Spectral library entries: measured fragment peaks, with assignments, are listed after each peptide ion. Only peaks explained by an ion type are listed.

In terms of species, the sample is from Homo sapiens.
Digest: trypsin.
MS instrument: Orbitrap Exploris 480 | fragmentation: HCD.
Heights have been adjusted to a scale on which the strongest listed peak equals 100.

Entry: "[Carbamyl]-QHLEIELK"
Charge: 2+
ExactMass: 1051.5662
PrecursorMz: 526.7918
mz: [129.102, 130.086, 144.076, 147.112, 172.071, 223.155, 243.132, 251.150, 260.196, 292.103, 309.130, 371.226, 372.176, 405.187, 422.213, 502.322, 534.227, 551.253, 631.366, 647.313, 664.341, 744.448, 776.354, 793.380, 881.506]
rel_int: [100.0, 56.5, 21.1, 92.2, 12.3, 12.7, 21.4, 16.5, 58.7, 29.1, 37.2, 14.1, 10.4, 13.0, 13.4, 10.6, 28.2, 26.2, 30.0, 17.7, 10.7, 41.2, 21.5, 13.8, 21.8]
assignment: ["y1-H2O", "y1-NH3", "a1", "y1", "b1", "int. HL-CO", "int. LE", "int. HL", "y2", "b2-NH3", "b2", "y3-H2O", "int. EIE", "b3-NH3", "b3", "y4", "b4-NH3", "b4", "y5", "b5-NH3", "b5", "y6", "b6-NH3", "b6", "y7"]
Posterior probability: 85%